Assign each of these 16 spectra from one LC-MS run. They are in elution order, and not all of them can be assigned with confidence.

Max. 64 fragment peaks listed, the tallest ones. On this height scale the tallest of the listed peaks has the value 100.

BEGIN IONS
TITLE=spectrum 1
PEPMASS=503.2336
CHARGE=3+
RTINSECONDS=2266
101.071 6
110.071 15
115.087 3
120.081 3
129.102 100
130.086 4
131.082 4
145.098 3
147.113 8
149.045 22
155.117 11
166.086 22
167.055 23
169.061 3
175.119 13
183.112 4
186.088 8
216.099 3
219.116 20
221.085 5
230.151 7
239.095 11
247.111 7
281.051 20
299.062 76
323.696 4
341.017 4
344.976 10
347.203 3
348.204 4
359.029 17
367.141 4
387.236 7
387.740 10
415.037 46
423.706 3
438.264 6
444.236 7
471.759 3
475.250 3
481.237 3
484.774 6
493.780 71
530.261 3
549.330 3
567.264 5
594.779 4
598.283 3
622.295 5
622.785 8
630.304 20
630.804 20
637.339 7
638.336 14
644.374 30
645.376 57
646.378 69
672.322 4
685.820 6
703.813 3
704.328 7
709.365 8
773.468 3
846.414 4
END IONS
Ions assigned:
y1	147.113
y4	475.250
y6	709.365
y7	846.414
y7^2+	423.706
y10^2+	567.264
b2	247.111
y1-18	129.102
y1-17	130.086
y11-18^2+	622.295
y11-17^2+	622.785
y12-17^2+	672.322
b2-64	183.112
b6-64	598.283
a2	219.116
immonium Q	101.071
immonium H	110.071
Proposed peptide: M[Oxidation]VQDTAHAYAQEK 0.90
Theoretical neutral mass: 1506.6773 Da
Mass error: +1.1 ppm
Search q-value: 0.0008
Precursor neutral mass: 1506.679 Da
Residues whose order the peaks leave open: M1-V2, D4-A6, A8-Y9, A10-E12

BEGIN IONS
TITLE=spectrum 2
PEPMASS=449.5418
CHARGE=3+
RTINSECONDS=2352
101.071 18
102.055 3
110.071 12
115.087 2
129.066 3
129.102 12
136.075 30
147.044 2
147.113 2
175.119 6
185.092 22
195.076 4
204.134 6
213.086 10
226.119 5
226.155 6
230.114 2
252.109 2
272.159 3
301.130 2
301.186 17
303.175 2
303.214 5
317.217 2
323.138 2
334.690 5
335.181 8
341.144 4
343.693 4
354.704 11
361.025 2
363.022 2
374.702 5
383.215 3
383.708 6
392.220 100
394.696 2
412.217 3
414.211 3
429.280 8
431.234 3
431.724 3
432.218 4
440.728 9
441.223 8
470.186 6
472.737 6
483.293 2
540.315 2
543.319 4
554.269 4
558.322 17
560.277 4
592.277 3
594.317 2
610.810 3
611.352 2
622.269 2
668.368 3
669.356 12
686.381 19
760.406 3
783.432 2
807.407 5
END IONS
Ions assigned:
y1	147.113
y2	204.134
y3	317.217
y5^2+	272.159
y12^2+	592.277
y1-18	129.102
y12-64^2+	560.277
immonium E	102.055
immonium H	110.071
immonium Y	136.075
Proposed peptide: YGGHAM[Oxidation]GNPELGK 0.90
Theoretical neutral mass: 1345.6085 Da
Mass error: -3.6 ppm
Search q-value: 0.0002
Precursor neutral mass: 1345.604 Da
Residues whose order the peaks leave open: G2-N8, P9-E10

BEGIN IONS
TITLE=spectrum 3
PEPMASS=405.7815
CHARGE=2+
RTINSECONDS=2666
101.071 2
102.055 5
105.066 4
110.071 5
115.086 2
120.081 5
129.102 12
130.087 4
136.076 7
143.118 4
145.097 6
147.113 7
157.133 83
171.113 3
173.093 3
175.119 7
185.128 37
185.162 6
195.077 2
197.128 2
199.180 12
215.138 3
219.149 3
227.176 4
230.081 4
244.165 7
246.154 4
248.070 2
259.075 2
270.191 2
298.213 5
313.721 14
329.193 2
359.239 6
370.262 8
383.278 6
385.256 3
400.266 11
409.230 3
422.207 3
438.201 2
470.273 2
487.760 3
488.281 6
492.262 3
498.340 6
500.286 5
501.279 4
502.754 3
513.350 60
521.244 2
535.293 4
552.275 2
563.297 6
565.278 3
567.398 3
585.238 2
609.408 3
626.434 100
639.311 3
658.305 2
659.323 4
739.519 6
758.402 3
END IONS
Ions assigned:
y1	147.113
y2	244.165
y3	400.266
y4	513.350
y5	626.434
y5^2+	313.721
y6	739.519
y6^2+	370.262
b2	185.128
b3	298.213
b5	567.398
y1-18	129.102
y1-17	130.087
y5-17	609.408
a2	157.133
int. LI-28	199.180
int. LI	227.176
int. LR	270.191
int. ILR	383.278
Proposed peptide: ALILRPK 0.98
Theoretical neutral mass: 809.5487 Da
Mass error: -0.3 ppm
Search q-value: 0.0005
Precursor neutral mass: 809.548 Da
Residues whose order the peaks leave open: none

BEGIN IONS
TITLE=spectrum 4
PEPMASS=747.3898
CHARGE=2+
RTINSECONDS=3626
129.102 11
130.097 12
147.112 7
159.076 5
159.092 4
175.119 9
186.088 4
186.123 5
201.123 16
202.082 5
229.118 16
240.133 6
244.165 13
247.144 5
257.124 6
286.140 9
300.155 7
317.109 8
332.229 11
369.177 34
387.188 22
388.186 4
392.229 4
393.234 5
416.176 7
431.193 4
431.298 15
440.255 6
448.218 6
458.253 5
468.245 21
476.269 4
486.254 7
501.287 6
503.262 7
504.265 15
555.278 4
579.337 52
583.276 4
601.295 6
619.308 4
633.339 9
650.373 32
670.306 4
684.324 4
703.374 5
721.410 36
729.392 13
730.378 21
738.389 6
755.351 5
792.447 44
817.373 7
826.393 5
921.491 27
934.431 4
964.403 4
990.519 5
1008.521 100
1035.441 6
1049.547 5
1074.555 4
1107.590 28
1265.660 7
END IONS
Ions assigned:
y1	175.119
y5	579.337
y6	650.373
y7	721.410
y8	792.447
y9	921.491
y10	1008.521
y11	1107.590
y13	1265.660
y13^2+	633.339
b2	229.118
b3	286.140
b4	387.188
b5	486.254
y3-18	393.234
y10-18	990.519
b4-18	369.177
b5-18	468.245
b6-18	555.278
b7-18	684.324
b8-18	755.351
b9-18	826.393
a2	201.123
parent-18^2+	738.389
int. GT	159.076
int. AAP	240.133
Proposed peptide: DLGTVSEAAAPAHVR 0.99
Theoretical neutral mass: 1492.7634 Da
Mass error: +1.1 ppm
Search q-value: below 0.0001
Protein match: Small ribosomal subunit protein uS9 (rpsI, Q1MIP3)
Taxon: Rhizobium johnstonii
Precursor neutral mass: 1492.765 Da
Residues whose order the peaks leave open: D1-L2, P11-V14

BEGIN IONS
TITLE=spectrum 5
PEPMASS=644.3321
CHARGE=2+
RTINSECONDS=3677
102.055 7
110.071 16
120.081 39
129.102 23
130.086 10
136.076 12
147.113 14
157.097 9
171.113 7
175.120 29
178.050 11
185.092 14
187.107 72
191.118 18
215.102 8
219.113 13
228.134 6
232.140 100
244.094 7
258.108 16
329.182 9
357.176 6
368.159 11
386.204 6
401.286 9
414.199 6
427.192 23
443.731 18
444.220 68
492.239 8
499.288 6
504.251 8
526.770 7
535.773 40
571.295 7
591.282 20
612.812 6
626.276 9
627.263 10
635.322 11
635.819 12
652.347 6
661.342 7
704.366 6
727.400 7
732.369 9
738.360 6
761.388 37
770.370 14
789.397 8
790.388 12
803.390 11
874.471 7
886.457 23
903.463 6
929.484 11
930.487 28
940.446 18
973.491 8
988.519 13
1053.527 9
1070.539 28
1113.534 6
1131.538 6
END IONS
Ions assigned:
y1	175.120
y5	504.251
y6	591.282
y7	704.366
y8	761.388
y9	874.471
y11	988.519
b2	171.113
b4	357.176
b5	414.199
a4	329.182
a5	386.204
parent-17^2+	635.819
immonium E	102.055
Proposed peptide: LGEGGLGLSGGQSR 0.90
Theoretical neutral mass: 1286.6579 Da
Mass error: -6.4 ppm
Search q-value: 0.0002
Precursor neutral mass: 1286.650 Da
Residues whose order the peaks leave open: L1-G2, G10-S13

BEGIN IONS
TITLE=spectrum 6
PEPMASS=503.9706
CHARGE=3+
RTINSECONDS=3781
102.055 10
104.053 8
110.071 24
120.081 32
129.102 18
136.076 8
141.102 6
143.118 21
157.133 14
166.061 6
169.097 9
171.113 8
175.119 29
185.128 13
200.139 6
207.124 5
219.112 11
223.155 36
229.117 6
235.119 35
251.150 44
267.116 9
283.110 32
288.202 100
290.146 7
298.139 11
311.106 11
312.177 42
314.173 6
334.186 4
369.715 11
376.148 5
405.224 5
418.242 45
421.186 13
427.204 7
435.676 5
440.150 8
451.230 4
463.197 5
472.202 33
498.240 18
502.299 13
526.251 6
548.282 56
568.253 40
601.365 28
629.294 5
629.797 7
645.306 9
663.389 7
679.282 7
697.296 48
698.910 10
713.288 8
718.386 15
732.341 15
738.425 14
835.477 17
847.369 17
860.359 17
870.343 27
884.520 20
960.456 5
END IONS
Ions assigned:
y7	884.520
y11^2+	663.389
y12^2+	698.910
b2	185.128
b3	314.173
y1-18	129.102
y3-17^2+	200.139
a2	157.133
immonium E	102.055
Proposed peptide: IAELAKPIEELRK 0.90
Theoretical neutral mass: 1508.8926 Da
Mass error: -1.8 ppm
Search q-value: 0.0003
Precursor neutral mass: 1508.890 Da
Residues whose order the peaks leave open: L4-K6, P7-K13
Probable co-eluting peptide: HLPAEIDSFADHR (3+, m/z 503.25): y1 175.119, b2 251.150, y2 312.177, y3 427.204, y4 498.240, b5 548.282, y5 645.306, y6 732.341, y7 847.369, y8 960.456

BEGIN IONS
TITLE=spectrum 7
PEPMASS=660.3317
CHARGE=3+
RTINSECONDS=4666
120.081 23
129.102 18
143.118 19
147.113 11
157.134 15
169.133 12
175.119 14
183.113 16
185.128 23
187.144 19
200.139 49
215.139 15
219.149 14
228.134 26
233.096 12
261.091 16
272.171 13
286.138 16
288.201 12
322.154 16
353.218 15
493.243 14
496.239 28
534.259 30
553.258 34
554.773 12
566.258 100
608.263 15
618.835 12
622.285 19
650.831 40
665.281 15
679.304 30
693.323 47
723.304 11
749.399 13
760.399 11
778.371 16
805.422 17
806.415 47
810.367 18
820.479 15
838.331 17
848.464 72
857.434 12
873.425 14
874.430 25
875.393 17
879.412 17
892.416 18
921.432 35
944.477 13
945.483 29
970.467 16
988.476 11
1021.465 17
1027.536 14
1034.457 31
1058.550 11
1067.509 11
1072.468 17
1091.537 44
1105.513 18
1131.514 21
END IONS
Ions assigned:
y1	175.119
y2	322.154
y6	723.304
y7	838.331
y9	1034.457
y10	1131.514
y10^2+	566.258
b7	749.399
b8	848.464
y10-64	1067.509
y10-64^2+	534.259
int. PPVDS	496.239
immonium F	120.081
Proposed peptide: VKGGYFPVPPVDSAQDM[Oxidation]R 0.90
Theoretical neutral mass: 1977.9618 Da
Mass error: +5.8 ppm
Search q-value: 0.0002
Precursor neutral mass: 1977.973 Da
Residues whose order the peaks leave open: V1-P7, P10-V11, S13-D16

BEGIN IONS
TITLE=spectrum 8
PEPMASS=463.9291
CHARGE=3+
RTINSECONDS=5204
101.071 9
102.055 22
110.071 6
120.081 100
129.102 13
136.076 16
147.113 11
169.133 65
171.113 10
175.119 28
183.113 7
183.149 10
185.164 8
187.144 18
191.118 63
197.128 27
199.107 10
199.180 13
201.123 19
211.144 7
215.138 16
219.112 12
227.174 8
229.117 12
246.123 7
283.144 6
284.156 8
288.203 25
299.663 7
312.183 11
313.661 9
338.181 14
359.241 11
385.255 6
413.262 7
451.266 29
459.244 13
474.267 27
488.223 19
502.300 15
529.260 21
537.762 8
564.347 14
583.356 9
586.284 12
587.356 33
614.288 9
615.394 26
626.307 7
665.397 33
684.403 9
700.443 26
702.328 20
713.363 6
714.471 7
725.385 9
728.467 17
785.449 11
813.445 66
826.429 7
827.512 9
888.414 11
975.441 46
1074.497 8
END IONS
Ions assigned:
y1	175.119
y2	338.181
y3	451.266
y4	564.347
y5	665.397
b5	529.260
b6	626.307
b6^2+	313.661
b7	725.385
b8	826.429
immonium E	102.055
immonium Y	136.076
Proposed peptide: DGEKVPVTLLYR 0.99
Theoretical neutral mass: 1388.7664 Da
Mass error: -0.6 ppm
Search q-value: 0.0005
Precursor neutral mass: 1388.765 Da
Residues whose order the peaks leave open: D1-V5
Probable co-eluting peptide: AFPVSWDQFHR (3+, m/z 463.89): b2 219.112, y3 459.244, y5 702.328, y6 888.414, y7 975.441

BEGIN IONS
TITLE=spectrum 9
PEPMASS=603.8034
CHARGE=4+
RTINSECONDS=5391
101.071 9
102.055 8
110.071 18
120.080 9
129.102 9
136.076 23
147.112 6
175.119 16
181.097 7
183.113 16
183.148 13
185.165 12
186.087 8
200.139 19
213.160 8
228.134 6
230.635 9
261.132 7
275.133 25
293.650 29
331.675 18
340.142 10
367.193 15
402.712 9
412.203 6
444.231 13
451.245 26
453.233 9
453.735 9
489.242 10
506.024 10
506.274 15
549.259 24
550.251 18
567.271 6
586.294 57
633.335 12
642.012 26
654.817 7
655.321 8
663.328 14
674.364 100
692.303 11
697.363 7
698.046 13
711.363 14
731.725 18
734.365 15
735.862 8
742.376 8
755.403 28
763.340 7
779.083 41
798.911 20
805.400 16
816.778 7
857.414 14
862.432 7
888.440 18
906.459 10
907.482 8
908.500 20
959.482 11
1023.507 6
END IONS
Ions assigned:
y1	175.119
y4	489.242
y5	586.294
y5^2+	293.650
b7	857.414
b11^2+	654.817
b12^2+	711.363
y14-18^2+	862.432
a1	102.055
immonium Q	101.071
immonium H	110.071
immonium Y	136.076
b11^2+ 13C	655.321
Proposed peptide: EQADKVWHLSNIYEIPGQER 0.90
Theoretical neutral mass: 2411.1870 Da
Mass error: -1.0 ppm
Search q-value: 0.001
Precursor neutral mass: 2411.184 Da
Residues whose order the peaks leave open: E1-W7, H8-N11, Y13-I15, G17-E19

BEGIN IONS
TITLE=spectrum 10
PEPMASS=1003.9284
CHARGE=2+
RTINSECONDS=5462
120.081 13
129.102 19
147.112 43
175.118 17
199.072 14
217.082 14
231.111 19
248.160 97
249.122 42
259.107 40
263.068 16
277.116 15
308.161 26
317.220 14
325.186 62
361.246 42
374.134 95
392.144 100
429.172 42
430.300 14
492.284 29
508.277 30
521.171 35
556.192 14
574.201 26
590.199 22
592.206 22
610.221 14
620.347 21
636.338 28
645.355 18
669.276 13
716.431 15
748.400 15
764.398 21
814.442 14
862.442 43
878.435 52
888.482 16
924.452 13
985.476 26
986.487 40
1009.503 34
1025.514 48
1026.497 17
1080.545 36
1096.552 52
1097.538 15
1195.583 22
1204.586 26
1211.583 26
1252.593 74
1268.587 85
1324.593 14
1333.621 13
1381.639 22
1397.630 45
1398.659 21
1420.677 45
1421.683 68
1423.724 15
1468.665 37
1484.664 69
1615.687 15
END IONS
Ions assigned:
y1	147.112
y2	248.160
y3	361.246
y4	508.277
y5	636.338
y6	764.398
y7	878.435
y8	1025.514
y9	1096.552
y10	1211.583
y11	1268.587
y12	1397.630
y13	1484.664
y14	1615.687
b2	277.116
b3	392.144
b5	610.221
y1-18	129.102
y7-64	814.442
y11-64	1204.586
b2-18	259.107
b3-18	374.134
b5-18	592.206
a2	249.122
int. SE-18	199.072
int. SE	217.082
immonium F	120.081
Proposed peptide: EFDMSEGDAFNQQM[Oxidation]ITK 0.80; else EFDM[Oxidation]SEGDAFNQQMITK 0.20
The peaks do not settle the modification site.
Precursor neutral mass: 2005.842 Da

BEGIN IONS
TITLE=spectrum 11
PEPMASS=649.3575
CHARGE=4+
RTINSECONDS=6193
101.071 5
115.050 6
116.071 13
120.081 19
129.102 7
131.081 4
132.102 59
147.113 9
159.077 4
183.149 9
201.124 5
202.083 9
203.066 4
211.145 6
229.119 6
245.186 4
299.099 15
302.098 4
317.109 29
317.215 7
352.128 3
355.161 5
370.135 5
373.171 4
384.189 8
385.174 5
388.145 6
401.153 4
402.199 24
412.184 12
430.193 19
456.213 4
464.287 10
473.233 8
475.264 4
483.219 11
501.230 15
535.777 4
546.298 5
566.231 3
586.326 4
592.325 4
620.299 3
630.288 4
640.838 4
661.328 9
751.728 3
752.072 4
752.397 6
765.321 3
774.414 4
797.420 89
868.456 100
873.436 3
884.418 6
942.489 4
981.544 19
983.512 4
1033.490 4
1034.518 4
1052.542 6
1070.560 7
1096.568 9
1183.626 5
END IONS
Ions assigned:
y1	132.102
y2	245.186
b3	302.098
b9	942.489
b10^2+	535.777
b21^3+	751.728
y18-17^2+	981.544
b10-18	1052.542
a2	159.077
immonium Q	101.071
immonium F	120.081
Proposed peptide: EGDVSKPTKQPGTVDKPFLLDPLL 0.90
Theoretical neutral mass: 2593.4003 Da
Mass error: +0.2 ppm
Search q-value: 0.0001
Precursor neutral mass: 2593.401 Da
Residues whose order the peaks leave open: E1-D3, V4-K9, P11-D21
Probable co-eluting peptide: GGSDLAFGEFGLK (2+, m/z 649.32): b2 115.050, y1 147.113, b3 202.083, b4 317.109, y3 317.215, b5 430.193, y4 464.287, b6 501.230, y7 797.420, y8 868.456, y10 1096.568

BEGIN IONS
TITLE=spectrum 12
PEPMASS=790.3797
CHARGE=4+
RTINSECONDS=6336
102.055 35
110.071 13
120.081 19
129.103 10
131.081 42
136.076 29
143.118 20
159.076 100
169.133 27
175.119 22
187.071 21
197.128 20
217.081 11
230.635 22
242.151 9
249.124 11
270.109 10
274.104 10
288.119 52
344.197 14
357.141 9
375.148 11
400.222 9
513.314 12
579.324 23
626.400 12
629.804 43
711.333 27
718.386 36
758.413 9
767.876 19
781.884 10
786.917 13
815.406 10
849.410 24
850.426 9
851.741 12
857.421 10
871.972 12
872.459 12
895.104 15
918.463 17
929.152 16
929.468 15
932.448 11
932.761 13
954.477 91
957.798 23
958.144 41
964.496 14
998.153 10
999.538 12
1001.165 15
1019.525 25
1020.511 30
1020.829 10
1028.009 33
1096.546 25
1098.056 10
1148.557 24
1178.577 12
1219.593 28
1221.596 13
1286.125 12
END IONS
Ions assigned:
y1	175.119
y3^2+	230.635
y10^2+	629.804
y11^2+	711.333
y12^2+	767.876
y13^2+	849.410
y15^2+	954.477
y16^2+	1028.009
y17^2+	1096.546
y19^2+	1221.596
y20^3+	857.421
y21^3+	895.104
y23^3+	957.798
b2	159.076
b3	288.119
b4	375.148
b3-18	270.109
b4-18	357.141
a2	131.081
int. GE	187.071
int. ES	217.081
int. IQ	242.151
int. GES	274.104
immonium E	102.055
immonium H	110.071
immonium F	120.081
immonium Y	136.076
Proposed peptide: TGESTIQSYHFPLYLYPTEQDLDRER 0.99
Theoretical neutral mass: 3157.4993 Da
Mass error: -3.0 ppm
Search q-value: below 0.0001
Protein match: site-specific DNA-methyltransferase (adenine-specific) (RL4665, Q1MA91)
Taxon: Rhizobium johnstonii
Precursor neutral mass: 3157.490 Da
Residues whose order the peaks leave open: T1-G2, S8-Y9, P12-L13, P17-D23, R24-E25
Probable co-eluting peptide: FTIAETEAPAFLDR (2+, m/z 790.90): b2 249.124, y6 718.386, y8 918.463, y10 1148.557, b11 1178.577, y11 1219.593

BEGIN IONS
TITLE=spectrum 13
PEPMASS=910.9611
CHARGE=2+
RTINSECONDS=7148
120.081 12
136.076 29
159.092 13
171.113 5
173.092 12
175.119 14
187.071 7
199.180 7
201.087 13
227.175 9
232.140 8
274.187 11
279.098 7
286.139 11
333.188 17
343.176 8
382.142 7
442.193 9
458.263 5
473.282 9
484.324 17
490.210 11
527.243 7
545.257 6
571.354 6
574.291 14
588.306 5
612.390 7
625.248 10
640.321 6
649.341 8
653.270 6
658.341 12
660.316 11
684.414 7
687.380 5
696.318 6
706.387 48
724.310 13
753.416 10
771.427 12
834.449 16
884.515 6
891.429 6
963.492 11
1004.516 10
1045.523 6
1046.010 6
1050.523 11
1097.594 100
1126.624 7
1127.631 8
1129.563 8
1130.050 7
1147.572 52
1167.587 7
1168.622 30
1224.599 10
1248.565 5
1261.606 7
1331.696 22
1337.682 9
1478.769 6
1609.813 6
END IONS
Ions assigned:
y1	175.119
y4	473.282
y5	588.306
y6	687.380
y10	1097.594
y11	1168.622
y12	1331.696
b3	343.176
b4	490.210
b5	653.270
b6	724.310
b6-64	660.316
a6	696.318
int. VDA	286.139
int. M[Oxidation]YA	382.142
immonium Y	136.076
immonium W	159.092
Proposed peptide: VGWM[Oxidation]YAPAEIVDALNR 0.90
Theoretical neutral mass: 1819.8927 Da
Mass error: +8.2 ppm
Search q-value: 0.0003
Precursor neutral mass: 1819.908 Da
Residues whose order the peaks leave open: V1-W3, P7-I10, A13-N15
Probable co-eluting peptide: AESGSLLLIPTAEGHLGGALYGLGTNPSEQPYITGR (4+, m/z 910.73): b2 201.087, y2 232.140, y3 333.188, b6 545.257, b7 658.341, y6 706.387, b8 771.427, y7 834.449, y8 963.492, y9 1050.523, y10 1147.572

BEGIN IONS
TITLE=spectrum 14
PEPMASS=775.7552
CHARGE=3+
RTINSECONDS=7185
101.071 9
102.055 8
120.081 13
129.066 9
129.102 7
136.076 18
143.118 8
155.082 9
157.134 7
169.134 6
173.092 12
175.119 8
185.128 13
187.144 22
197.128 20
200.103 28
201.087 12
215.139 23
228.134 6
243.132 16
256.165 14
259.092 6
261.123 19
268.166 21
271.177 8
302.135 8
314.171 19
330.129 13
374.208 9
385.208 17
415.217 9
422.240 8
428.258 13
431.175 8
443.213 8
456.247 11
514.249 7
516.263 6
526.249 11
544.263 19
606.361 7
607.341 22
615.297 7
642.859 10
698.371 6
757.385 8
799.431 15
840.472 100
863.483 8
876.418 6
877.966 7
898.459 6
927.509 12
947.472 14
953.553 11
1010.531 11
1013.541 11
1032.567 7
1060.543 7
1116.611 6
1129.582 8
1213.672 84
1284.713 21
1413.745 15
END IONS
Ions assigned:
y4	422.240
y5^2+	268.166
y6	606.361
y8	840.472
y9	953.553
y10	1116.611
y11	1213.672
y11^2+	607.341
y12	1284.713
y12^2+	642.859
y13	1413.745
b2	215.139
b4	415.217
b5	544.263
y1-18	129.102
y13-18^2+	698.371
b2-18	197.128
b5-18	526.249
a2	187.144
a5	516.263
int. AG-28	101.071
int. AG	129.066
int. TA-18	155.082
int. IA-28	157.134
int. TA	173.092
int. IA	185.128
int. AE	201.087
int. EI	243.132
int. IAA	256.165
int. EE	259.092
int. PY	261.123
int. TAE	302.135
int. EIA	314.171
int. AEE	330.129
int. PYI	374.208
int. EIAA	385.208
int. TAEE	431.175
int. AEEI	443.213
immonium E	102.055
immonium F	120.081
immonium Y	136.076
Proposed peptide: LTAEEIAALEAPYIPHAIAGFK 0.99
Theoretical neutral mass: 2324.2416 Da
Mass error: +0.9 ppm
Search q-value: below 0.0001
Precursor neutral mass: 2324.244 Da
Residues whose order the peaks leave open: L1-T2, A3-E4, I6-L9, P15-H16, A19-K22

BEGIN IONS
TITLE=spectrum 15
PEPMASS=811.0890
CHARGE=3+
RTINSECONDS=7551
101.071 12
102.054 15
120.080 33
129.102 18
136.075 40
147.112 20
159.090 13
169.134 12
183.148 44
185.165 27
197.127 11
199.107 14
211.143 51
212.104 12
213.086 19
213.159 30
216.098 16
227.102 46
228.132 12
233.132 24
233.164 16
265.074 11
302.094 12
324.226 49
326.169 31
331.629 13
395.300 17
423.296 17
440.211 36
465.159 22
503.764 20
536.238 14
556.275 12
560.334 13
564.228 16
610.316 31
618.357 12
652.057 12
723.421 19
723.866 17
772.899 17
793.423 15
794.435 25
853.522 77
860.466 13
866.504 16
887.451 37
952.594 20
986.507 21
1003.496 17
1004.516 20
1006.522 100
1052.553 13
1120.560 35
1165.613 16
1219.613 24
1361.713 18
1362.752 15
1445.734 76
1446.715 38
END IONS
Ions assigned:
y1	147.112
y5	610.316
y7	794.435
y9	1006.522
y9^2+	503.764
y10	1120.560
y11	1219.613
y13	1445.734
y14^2+	772.899
b4	465.159
b5	564.228
b8	887.451
b9	986.507
y1-18	129.102
int. PLI	324.226
int. VPE	326.169
int. VPLI	423.296
int. PEVN	440.211
immonium Q	101.071
immonium E	102.054
immonium F	120.080
immonium Y	136.075
Proposed peptide: YDADVPLIVPEVNPDAISQFTK 0.90
Theoretical neutral mass: 2430.2319 Da
Mass error: +5.5 ppm
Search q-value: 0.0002
Precursor neutral mass: 2430.245 Da
Residues whose order the peaks leave open: Y1-D4, P6-I8, P10-E11, P14-D15, A16-I17, S18-T21

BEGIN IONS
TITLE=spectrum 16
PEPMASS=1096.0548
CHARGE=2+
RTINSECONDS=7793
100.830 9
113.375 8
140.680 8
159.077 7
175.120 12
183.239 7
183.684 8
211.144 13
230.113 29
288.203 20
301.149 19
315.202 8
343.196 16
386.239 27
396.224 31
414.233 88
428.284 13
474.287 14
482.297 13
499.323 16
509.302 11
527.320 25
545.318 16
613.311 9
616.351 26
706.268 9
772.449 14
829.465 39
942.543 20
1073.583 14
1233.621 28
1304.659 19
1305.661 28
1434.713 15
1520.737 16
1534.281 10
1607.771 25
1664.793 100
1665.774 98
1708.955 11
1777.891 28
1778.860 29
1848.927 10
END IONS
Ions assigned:
y1	175.120
y2	288.203
y3	474.287
y4	545.318
y5	616.351
y7	772.449
y8	829.465
y9	942.543
y10	1073.583
y11	1233.621
y12	1304.659
y14	1520.737
y15	1607.771
y16	1664.793
y17	1777.891
y18	1848.927
b2	159.077
b3	230.113
b4	343.196
b5	414.233
b6	527.320
b5-18	396.224
b6-18	509.302
a4	315.202
a5	386.239
a6	499.323
y12 13C	1305.661
Proposed peptide: TGALAIGSSEAC[Carbamidomethyl]MLGGVAAWLR 0.99
Theoretical neutral mass: 2190.0925 Da
Mass error: +1.1 ppm
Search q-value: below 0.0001
Precursor neutral mass: 2190.095 Da
Residues whose order the peaks leave open: T1-G2, S9-E10, G16-V17

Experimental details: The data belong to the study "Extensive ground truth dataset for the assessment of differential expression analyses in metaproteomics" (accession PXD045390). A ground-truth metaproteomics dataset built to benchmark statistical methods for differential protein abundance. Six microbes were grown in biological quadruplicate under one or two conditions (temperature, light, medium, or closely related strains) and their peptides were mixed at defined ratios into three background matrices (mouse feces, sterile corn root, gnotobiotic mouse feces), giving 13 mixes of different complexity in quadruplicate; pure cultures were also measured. The proteins underwent trypsin digestion. The mass spectrometer used was Orbitrap Exploris 480, with HCD as the fragmentation method.